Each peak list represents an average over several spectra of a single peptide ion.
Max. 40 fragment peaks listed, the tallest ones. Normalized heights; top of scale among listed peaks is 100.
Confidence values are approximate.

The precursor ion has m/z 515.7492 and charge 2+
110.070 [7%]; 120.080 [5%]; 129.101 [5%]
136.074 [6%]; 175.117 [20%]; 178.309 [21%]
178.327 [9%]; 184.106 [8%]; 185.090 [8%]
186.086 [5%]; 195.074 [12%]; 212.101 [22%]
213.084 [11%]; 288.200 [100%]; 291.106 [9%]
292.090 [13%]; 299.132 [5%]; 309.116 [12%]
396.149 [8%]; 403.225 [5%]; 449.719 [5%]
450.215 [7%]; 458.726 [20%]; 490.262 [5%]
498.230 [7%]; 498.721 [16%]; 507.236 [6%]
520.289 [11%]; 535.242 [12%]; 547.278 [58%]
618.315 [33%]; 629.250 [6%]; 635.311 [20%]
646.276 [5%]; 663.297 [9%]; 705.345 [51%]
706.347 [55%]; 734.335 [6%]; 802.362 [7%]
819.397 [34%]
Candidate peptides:
  NPNSAGSDIR (high)
Elemental formula: C40H67N15O17
Monoisotopic mass: 1029.4839 Da
Share of listed intensity explained: 57%
Source protein: Ribosome-recycling factor (frr, P0A805)
Position in protein: 90-99
Residues whose order the peaks leave open: none
Fragment ions: y1+ (175.117), y2+ (288.200), y3+ (403.225), y4+ (490.262), y5+ (547.278), y6+ (618.315), y7+ (705.345), y9++ (458.726), b2+ (212.101), y8-NH3+ (802.362), y9-H2O++ (449.719), y9-NH3++ (450.215), b2-NH3+ (195.074), b3-NH3+ (309.116), b4-NH3+ (396.149), a2+ (184.106), int. PNS (299.132)

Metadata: The specimen is from Escherichia coli. For these spectra the fragmentation method was HCD.